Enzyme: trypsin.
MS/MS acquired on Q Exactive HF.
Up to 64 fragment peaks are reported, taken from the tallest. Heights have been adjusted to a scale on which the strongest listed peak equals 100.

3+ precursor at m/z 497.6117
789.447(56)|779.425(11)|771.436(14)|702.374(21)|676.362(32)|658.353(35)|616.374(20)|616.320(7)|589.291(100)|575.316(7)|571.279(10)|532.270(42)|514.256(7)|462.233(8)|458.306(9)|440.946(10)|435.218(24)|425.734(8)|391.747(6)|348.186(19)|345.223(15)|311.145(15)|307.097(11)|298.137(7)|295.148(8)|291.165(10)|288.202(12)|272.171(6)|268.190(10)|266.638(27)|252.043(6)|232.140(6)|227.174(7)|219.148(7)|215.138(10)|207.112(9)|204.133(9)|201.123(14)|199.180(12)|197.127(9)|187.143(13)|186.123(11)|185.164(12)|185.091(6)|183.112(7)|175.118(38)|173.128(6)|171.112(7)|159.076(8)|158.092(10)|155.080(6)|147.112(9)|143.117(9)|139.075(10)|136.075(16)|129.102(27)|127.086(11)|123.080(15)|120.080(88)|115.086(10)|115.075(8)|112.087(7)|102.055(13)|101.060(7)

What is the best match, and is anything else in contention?
KGEFLTLLGPSGSGK [near certain]

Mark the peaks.
- Imm-E, 102.055
- Imm-F, 120.080
- internal-GP-CO, 127.086
- y1-H2O, 129.102
- internal-LG-CO, 143.117
- y1, 147.112
- internal-GP, 155.080
- internal-LG, 171.112
- internal-PS, 185.091
- b2, 186.123
- internal-LT-CO, 187.143
- internal-LT-H2O, 197.127
- internal-LL-CO, 199.180
- y2, 204.133
- internal-LT, 215.138
- internal-LL, 227.174
- y6++, 266.638
- y3, 291.165
- y7++, 295.148
- b3-NH3, 298.137
- y4, 348.186
- y5, 435.218
- b4, 462.233
- y6-H2O, 514.256
- y6, 532.270
- y7-H2O, 571.279
- b5, 575.316
- y7, 589.291
- b6-H2O, 658.353
- b6, 676.362
- y8, 702.374
- b7-H2O, 771.436
- b7, 789.447

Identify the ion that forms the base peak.
The ion at m/z 589.291 is y7, corresponding to the last 7 residues (GPSGSGK), charge 1+.

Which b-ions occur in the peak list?
b2, b4, b5, b6 and b7.

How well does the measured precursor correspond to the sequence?
By calculation the m/z is 497.6120, which means an error of -0.5 ppm.

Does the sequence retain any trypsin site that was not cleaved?
Yes; the enzyme missed 1, after K1.